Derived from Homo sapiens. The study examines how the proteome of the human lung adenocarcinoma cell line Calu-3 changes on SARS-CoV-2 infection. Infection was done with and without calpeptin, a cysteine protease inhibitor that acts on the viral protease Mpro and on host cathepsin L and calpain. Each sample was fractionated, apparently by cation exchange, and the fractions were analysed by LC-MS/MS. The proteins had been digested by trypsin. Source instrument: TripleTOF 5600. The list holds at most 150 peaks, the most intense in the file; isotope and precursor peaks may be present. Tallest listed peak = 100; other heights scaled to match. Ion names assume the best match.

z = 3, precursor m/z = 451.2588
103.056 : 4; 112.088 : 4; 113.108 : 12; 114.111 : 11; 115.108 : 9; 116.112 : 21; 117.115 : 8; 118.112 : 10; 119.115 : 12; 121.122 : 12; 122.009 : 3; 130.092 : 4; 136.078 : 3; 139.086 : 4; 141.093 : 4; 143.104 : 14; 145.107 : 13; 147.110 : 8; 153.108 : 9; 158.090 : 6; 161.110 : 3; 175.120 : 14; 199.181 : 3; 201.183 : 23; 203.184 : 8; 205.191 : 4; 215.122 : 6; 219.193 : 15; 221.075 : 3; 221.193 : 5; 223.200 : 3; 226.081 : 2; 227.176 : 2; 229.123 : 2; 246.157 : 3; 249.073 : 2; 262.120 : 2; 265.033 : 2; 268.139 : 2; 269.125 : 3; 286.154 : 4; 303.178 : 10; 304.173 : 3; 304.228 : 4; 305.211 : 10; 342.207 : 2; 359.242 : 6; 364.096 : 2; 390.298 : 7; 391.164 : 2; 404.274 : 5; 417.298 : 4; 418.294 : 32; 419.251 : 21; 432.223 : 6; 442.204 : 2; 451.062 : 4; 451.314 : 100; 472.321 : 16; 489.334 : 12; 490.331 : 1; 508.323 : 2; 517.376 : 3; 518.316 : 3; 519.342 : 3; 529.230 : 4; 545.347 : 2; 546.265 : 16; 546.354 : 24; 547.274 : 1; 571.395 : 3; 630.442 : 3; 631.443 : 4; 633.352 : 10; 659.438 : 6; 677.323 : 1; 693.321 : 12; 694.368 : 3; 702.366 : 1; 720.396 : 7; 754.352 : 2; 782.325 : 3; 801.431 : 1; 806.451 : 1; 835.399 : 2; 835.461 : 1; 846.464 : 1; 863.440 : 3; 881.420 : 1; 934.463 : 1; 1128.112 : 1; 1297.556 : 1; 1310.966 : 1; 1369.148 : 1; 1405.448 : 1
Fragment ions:
- immonium R-NH3, 112.09
- reporter ion, 113.11
- reporter ion, 114.11
- reporter ion, 115.11
- reporter ion, 116.11
- reporter ion, 117.12
- reporter ion, 118.11
- reporter ion, 119.12
- reporter ion, 121.12
- y1-NH3, 158.09
- y1, 175.12
- y2-NH3, 286.15
- y2, 303.18
- intact tag, 305.21
- a1, 390.30
- FNE internal, 391.16
- b1, 418.29
- y3, 432.22
- b2, 489.33
- y4-NH3, 529.23
- y4, 546.27
- b3, 546.35
- a4, 631.44
- b4, 659.44
- y5, 693.32
- y7, 863.44
- y8, 934.46
Match: [iTRAQ8plex]-LAGLFNEQR
Probability correct: 99%
Mods: an iTRAQ 8-plex tag on the N-terminus; Calculated monoisotopic mass: 1350.7563 Da; Explained intensity: 42%; Cleavages seen: 8 of 8; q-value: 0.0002; Order not fixed by the main ion series: none